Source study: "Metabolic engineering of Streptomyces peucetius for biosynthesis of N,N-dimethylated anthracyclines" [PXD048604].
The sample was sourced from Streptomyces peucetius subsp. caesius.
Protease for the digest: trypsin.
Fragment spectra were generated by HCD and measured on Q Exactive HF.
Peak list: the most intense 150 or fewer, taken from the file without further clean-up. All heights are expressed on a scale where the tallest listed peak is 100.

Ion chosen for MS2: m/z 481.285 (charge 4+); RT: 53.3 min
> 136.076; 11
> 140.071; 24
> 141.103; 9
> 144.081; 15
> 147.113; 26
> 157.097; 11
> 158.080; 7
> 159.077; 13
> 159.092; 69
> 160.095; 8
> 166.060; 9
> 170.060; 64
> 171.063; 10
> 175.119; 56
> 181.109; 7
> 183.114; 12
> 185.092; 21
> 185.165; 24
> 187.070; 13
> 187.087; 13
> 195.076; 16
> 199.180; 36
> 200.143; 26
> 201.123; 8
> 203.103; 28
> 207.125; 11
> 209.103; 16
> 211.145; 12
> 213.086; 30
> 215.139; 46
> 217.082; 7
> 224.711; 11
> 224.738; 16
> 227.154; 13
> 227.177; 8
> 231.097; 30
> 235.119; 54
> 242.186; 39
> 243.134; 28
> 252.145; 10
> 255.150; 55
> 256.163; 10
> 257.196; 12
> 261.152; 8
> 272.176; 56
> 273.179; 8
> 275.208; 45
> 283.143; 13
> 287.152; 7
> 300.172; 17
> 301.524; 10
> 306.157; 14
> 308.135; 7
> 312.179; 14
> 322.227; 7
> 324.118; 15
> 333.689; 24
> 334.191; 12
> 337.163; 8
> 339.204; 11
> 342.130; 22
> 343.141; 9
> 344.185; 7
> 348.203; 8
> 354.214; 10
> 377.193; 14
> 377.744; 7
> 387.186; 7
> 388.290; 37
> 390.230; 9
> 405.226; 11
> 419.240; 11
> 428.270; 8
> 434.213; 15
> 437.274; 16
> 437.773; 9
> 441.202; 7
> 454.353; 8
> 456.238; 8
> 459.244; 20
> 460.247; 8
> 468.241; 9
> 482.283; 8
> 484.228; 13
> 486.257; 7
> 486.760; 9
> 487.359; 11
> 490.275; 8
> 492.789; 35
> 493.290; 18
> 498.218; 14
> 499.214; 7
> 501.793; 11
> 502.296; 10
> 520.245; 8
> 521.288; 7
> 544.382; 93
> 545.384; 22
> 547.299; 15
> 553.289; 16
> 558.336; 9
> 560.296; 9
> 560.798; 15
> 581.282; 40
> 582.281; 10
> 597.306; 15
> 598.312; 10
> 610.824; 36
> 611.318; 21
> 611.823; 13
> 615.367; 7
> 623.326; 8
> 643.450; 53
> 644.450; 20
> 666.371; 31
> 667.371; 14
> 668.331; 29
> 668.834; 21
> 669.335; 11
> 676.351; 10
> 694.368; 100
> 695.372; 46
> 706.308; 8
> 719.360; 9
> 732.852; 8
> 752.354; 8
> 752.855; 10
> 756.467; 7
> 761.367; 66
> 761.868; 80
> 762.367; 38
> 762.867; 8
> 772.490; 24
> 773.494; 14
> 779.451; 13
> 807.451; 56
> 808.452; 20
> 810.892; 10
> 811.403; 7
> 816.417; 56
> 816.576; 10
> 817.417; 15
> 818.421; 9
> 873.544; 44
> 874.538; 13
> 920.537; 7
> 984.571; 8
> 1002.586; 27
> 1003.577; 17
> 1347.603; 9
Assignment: LPHAAGFLIETEVGVLKK
Confidence: 0.99
Other candidates: nothing close
Chemical formula: C90H148N22O24 | Intensity explained: 35% | Bond coverage: 16 of 17 | Precursor neutral mass: 1921.111 Da | Residues whose order the peaks leave open: L1-P2
Peaks accounted for: y(1) (147.113); y(2) (275.208); y(3) (388.290); y(4) (487.359); y(5) (544.382); y(6) (643.450); y(6)(2+) (322.227); y(7) (772.490); y(8) (873.544); y(8)(2+) (437.274); y(9) (1002.586); y(9)(2+) (501.793); y(10)(2+) (558.336); b(2) (211.145); b(3) (348.203); b(4) (419.240); b(5) (490.275); b(6) (547.299); b(7) (694.368); b(8) (807.451); b(9) (920.537); y(2)-H2O (257.196); y(7)-H2O(2+) (377.744); y(8)-H2O(2+) (428.270); y(9)-H2O (984.571); y(9)-H2O(2+) (492.789); y(15)-NH3(2+) (779.451); b(7)-H2O (676.351); a(7) (666.371); int VGV (256.163); int PHA (306.157); int HAAG (337.163); int PHAA (377.193); int TEVG (387.186); int PHAAG (434.213); int PHAAGF (581.282); y(8)(2+)+i (437.773); y(9)-H2O(2+)+i (493.290); y(9)(2+)+i (502.296); y(5)+i (545.384); int PHAAGF+i (582.281); y(6)+i (644.450); a(7)+i (667.371); b(7)+i (695.372); y(7)+i (773.494); b(8)+i (808.452)